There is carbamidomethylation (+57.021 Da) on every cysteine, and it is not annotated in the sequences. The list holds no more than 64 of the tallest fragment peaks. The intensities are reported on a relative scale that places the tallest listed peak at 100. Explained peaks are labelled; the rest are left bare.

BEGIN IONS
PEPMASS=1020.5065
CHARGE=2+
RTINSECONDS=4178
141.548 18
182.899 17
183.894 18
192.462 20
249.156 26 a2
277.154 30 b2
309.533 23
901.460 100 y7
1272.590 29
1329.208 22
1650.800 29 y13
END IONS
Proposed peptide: YLLTYNEEIPCEQLVR
Match probability: 60%
Measured neutral mass: 2038.998 Da

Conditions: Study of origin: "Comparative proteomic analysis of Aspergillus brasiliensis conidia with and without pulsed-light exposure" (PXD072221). Material from Aspergillus brasiliensis CBS 101740 was analysed. Recorded for this sample: strain: CBS 101740; material: conidia; treatment: pulsed light; dose: 1.24 J/cm2. The sample was digested using trypsin. The peptides were measured on Q Exactive HF.